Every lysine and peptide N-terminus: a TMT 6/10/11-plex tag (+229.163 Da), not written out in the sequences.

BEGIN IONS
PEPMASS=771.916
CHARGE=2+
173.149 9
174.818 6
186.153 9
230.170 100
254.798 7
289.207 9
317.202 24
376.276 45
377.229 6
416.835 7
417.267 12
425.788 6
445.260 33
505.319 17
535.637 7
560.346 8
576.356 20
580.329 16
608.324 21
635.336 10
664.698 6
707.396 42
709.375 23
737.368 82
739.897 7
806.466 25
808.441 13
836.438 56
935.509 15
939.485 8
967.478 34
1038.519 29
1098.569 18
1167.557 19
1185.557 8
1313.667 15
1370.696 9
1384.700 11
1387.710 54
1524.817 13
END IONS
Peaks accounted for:
y1	376.28
y2	505.32
y3	576.36
y4	707.40
y5	806.47
y6	935.51
y7	1098.57
b1	317.20
b2	445.26
b3	608.32
b4	737.37
b5	836.44
b6	967.48
b7	1038.52
b8	1167.56
a1	289.21
a2	417.27
a3	580.33
a4	709.38
a5	808.44
a6	939.49
tag ion	230.17
Rank 1: SQYEVMAEK
Confidence in the match: high
Calculated monoisotopic mass: 1541.8165 Da
Order not fixed by the main ion series: none

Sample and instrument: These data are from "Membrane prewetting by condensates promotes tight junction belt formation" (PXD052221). The sample material stems from Canis lupus familiaris. Proteolysis was carried out with trypsin. Spectrometer: Orbitrap Fusion Lumos.